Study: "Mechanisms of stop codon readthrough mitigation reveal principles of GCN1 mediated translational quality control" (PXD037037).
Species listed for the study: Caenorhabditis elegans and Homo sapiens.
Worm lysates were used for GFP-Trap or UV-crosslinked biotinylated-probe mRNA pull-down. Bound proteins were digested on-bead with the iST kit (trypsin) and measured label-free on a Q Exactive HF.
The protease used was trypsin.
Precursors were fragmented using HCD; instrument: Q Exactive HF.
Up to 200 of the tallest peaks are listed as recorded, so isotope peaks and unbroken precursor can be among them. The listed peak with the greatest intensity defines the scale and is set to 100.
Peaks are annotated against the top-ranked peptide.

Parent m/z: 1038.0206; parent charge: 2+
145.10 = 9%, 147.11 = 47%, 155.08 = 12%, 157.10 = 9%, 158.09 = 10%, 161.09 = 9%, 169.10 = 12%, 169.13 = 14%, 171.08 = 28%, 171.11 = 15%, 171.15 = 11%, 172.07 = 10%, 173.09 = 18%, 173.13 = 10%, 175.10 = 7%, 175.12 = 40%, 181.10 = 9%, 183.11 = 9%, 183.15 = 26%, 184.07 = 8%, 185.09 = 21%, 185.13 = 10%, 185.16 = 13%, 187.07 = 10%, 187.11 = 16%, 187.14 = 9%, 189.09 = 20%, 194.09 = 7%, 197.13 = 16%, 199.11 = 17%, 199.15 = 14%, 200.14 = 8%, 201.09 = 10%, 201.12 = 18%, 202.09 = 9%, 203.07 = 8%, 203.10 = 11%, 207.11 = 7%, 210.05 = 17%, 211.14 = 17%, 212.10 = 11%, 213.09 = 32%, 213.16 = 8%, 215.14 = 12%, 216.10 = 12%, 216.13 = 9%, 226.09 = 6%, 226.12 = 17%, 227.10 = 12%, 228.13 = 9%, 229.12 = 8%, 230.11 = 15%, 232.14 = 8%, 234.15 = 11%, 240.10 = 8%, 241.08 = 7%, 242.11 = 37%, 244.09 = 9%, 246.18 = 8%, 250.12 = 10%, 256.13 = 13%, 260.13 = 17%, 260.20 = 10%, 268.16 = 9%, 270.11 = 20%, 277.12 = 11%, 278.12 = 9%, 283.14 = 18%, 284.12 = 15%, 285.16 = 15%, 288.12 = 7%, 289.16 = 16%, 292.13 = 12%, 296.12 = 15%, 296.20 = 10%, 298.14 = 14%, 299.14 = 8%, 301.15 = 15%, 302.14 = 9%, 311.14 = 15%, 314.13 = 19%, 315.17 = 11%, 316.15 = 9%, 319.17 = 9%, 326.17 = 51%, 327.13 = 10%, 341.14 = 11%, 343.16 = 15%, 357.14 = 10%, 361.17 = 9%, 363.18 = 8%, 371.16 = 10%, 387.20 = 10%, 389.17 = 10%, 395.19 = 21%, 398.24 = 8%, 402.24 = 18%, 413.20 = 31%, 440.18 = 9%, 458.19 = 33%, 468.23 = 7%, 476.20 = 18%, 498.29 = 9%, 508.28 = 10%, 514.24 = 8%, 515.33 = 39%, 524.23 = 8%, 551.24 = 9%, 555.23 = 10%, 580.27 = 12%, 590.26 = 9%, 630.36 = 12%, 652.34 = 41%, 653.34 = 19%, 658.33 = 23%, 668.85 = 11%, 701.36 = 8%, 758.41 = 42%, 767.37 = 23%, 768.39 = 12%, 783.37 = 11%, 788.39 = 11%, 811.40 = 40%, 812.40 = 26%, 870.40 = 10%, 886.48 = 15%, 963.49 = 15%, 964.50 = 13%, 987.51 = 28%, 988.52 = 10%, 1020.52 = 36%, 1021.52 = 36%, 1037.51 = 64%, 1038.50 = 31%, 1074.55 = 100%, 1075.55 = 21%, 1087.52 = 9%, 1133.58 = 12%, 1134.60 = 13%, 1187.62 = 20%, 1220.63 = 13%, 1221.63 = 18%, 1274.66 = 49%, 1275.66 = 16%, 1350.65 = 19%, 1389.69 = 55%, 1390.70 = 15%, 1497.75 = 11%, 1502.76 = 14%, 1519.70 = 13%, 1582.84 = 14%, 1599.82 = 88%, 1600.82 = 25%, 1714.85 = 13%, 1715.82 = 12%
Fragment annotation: 175.12 = y1 +R; 289.16 = y2 +N; 402.24 = y3 +L; 515.33 = y4 +I; 630.36 = y5 +D; 758.41 = y7 +GA; 886.48 = y8 +Q; 987.51 = y9 +T; 1074.55 = y10 +S; 1187.62 = y11 +I; 1274.66 = y12 +S; 1389.69 = y13 +D; 1502.76 = y14 +I; 1599.82 = y15 +P; 1714.85 = y16 +D; 189.09 = b2 +ST; 260.13 = b3 +A; 361.17 = b4 +T; 476.20 = b5 +D; 158.09 = y1-NH3; 1582.84 = y15-NH3; 171.08 = b2-H2O; 242.11 = b3-H2O; 343.16 = b4-H2O; 458.19 = b5-H2O; 161.09 = a2; 244.09 = int(GAD); 270.11 = int(ATD-H2O); 288.12 = int(ATD); 296.12 = int(TDP-H2O); 298.14 = int(IDS-H2O); 314.13 = int(TDP); 316.15 = int(IDS); 326.17 = int(DPI); 389.17 = int(TATD); 413.20 = int(PIDS); 1075.55 = y10 iso1; 1275.66 = y12 iso1; 1390.70 = y13 iso1; 1600.82 = y15 iso1
Leading candidate: STATDPIDSISTQGADILNR, almost certain, 99%
Molecular formula: C85H143N25O35
Error: +4.2 ppm
Cleavages seen: 17 of 19
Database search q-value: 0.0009
Source protein: DUF19 domain-containing protein (C39E9.8, Q18541)
Organism: Caenorhabditis elegans
Neutral mass: 2074.027 Da
Residues whose order the peaks leave open: S1-T2, G14-A15